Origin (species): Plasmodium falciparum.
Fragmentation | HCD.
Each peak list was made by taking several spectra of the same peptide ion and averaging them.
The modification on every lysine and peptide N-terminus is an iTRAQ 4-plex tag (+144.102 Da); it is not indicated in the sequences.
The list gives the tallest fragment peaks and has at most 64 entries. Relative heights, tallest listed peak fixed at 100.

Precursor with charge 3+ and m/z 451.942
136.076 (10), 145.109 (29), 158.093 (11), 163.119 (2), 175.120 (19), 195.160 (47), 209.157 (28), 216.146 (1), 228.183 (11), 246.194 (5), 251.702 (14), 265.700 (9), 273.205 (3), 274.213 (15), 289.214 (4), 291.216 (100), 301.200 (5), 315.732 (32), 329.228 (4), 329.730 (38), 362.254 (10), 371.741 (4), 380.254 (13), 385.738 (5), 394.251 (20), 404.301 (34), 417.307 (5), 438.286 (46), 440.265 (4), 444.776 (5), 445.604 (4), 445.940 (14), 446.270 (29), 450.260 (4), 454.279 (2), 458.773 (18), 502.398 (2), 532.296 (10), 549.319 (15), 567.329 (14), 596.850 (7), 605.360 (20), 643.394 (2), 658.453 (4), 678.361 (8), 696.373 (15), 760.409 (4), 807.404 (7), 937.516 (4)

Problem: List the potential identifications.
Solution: KLQEEFK (confidence 0.99)

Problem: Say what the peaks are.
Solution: tag ion (145.109), b1(2+) (209.157), b2(2+) (265.700), y1-H2O (273.205), y1 (291.216), b3(2+) (329.730), b4-NH3(2+) (385.738), b4(2+) (394.251), b1 (417.307), y2 (438.286), precursor-H2O(3+) (445.940), precursor-NH3(3+) (446.270), b5-NH3(2+) (450.260), b5(2+) (458.773), a2 (502.398), y3-H2O (549.319), y3 (567.329), b3 (658.453), y4-H2O (678.361), y4 (696.373), y5-NH3 (807.404), y6 (937.516)

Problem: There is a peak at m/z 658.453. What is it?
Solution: m/z 658.453 represents b3, namely the first 3 residues (KLQ), charge 1+.

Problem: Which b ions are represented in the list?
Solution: b1, b2, b3, b4 and b5.

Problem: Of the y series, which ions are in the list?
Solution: y1, y2, y3, y4 and y6.